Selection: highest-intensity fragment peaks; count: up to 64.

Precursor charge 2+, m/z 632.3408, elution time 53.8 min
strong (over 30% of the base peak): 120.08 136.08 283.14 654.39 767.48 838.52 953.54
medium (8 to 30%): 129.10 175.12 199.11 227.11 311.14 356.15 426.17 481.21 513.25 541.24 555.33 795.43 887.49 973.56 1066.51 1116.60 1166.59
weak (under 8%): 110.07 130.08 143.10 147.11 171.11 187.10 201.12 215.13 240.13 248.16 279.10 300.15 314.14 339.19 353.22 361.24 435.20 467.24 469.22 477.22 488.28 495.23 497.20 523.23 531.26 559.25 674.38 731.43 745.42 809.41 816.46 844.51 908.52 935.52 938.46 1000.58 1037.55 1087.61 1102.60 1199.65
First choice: FYDAIVN[-17.0265]ALVR
ID confidence: 0.65
Alternative assignments: none of these, probability 0.35
Neutral mass: 1262.667 Da
Fragment annotation: 175.12 [y1], 555.33 [y5], 654.39 [y6], 767.48 [y7], 838.52 [y8], 953.54 [y9], 1116.60 [y10], 311.14 [b2], 426.17 [b3], 935.52 [y9-18], 283.14 [a2], 279.10 [int. YD], 300.15 [int. DAI], 120.08 [immonium F], 136.08 [immonium Y]

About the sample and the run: Proteolysis was carried out with trypsin.